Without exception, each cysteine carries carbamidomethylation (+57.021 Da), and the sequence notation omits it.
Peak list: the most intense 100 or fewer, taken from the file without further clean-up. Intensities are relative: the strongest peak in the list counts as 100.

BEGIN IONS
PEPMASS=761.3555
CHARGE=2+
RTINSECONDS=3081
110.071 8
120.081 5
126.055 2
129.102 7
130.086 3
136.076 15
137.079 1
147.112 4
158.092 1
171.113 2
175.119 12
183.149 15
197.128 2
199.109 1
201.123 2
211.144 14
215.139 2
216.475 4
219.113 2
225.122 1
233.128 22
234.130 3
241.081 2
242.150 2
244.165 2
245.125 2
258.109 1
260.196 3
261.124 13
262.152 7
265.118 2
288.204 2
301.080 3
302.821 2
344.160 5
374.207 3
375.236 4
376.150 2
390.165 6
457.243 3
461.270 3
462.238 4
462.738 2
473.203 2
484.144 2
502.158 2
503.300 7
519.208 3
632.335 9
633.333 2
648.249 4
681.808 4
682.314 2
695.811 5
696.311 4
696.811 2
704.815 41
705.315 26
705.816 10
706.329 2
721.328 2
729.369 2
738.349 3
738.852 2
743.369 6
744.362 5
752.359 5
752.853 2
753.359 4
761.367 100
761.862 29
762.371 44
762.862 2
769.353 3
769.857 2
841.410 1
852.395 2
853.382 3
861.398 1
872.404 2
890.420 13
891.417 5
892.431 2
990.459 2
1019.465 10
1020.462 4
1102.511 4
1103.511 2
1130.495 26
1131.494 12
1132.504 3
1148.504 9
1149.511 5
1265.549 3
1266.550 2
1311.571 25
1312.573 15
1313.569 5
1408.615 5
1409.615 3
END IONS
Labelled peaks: y1 +R = 175.119 | y2 +S = 262.152 | y3 +L = 375.236 | y5 +EQ = 632.335 | y7 +EE = 890.420 | y8 +E = 1019.465 | y9 +T(fo) = 1148.504 | y10 +Y = 1311.571 | y11 +P = 1408.615 | y11(2+) = 704.815 | b2 +LP = 211.144 | b3 +Y = 374.207 | y1-NH3 = 158.092 | y2-NH3 = 245.125 | y6-H2O = 743.369 | y7-H2O = 872.404 | y9-H2O = 1130.495 | y11-H2O(2+) = 695.811 | a2 = 183.149 | p-H2O(2+) = 752.359 | internal LS = 201.123 | internal PY-CO = 233.128 | internal QL = 242.150 | internal EQ = 258.109 | internal PY = 261.124 | internal PYT(fo) = 390.165 | internal PYT(fo)E = 519.208 | internal PYT(fo)EE = 648.249 | imm(Y) = 136.076 | imm(Y)+i = 137.079 | internal PY-CO+i = 234.130 | y5+i = 633.333 | y11-H2O(2+)+i = 696.311 | y11-H2O(2+)+2i = 696.811 | y11(2+)+i = 705.315 | y11(2+)+2i = 705.816 | y7+i = 891.417 | y8+i = 1020.462 | y9-H2O+i = 1131.494 | y9-H2O+2i = 1132.504 | y9+i = 1149.511 | y10+i = 1312.573 | y10+2i = 1313.569 | y11+i = 1409.615
Suggested sequence: LPYT(fo)EEEEQLSR, probability 90%
Chemical formula: C65H100N16O26; Share of listed intensity explained: 55%; Backbone bonds with an ion: 9 of 11; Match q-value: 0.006; From protein: Pyrethroid hydrolase Ces2e (Ces2e, Q8BK48); Location: 474-485; Organism: Mus musculus; Measured neutral mass: 1520.696 Da; Residues the ladder does not order: E8-Q9

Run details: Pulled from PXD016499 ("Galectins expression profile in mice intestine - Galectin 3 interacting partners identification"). Origin (species): Mus musculus. Recorded for this sample: strain: C57BL/6; material: jejunum enterocytes. The proteins had been digested by trypsin. Fragmentation = HCD.